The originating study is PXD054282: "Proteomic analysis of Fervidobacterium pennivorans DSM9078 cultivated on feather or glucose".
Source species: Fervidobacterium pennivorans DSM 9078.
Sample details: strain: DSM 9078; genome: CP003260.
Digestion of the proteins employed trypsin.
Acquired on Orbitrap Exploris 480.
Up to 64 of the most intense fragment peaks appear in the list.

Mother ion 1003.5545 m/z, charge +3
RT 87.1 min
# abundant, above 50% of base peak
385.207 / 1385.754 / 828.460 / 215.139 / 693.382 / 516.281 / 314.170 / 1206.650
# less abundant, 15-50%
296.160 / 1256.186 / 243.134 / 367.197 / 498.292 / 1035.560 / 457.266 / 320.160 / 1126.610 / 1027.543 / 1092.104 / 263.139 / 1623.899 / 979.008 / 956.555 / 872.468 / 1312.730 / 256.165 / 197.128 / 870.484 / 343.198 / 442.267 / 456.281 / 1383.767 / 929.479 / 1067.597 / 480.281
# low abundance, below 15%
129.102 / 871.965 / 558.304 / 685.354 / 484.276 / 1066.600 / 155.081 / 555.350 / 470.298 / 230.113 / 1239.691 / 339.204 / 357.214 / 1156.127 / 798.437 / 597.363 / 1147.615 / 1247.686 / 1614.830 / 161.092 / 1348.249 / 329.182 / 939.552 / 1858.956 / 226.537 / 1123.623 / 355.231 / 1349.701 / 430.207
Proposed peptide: EIAAIVTQIIVDKNDPGFQKPSKPVGPF (confident, 99%)
Calculated mass: 3007.6383 Da; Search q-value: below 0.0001; Protein's organism: Fervidobacterium pennivorans; Neutral mass: 3007.642 Da; Order not shown by the fragments: E1-I2, N14-D15, P16-Q19, P21-K23, P24-V25, P27-F28
Ion assignments: 155.08 int PG, 197.13 int PV, 215.14 a2, 230.11 int TQ, 243.13 b2, 256.17 int IAA, 263.14 y2, 296.16 b3-H2O, 314.17 b3, 320.16 y3, 329.18 int VTQ, 343.20 int TQI, 355.23 int QII, 357.21 a4, 367.20 b4-H2O, 385.21 b4, 430.21 int PGFQ, 442.27 int IVTQ, 456.28 int TQII, 470.30 a5, 480.28 b5-H2O, 498.29 b5, 516.28 y5, 558.30 int PGFQK, 597.36 b6, 693.38 y13^2, 828.46 y8, 871.97 y16^2, 872.47 y16^2+i, 929.48 y17^2, 939.55 b9, 956.56 y9, 979.01 y18^2, 1035.56 y19^2, 1066.60 y10-H2O, 1067.60 y10-NH3, 1092.10 y20^2, 1147.62 y21-NH3^2, 1156.13 y21^2, 1206.65 y22^2, 1247.69 y23-NH3^2, 1256.19 y23^2, 1312.73 y24^2, 1348.25 y25^2, 1383.77 y26^2, 1385.75 y13, 1614.83 y15, 1623.90 b15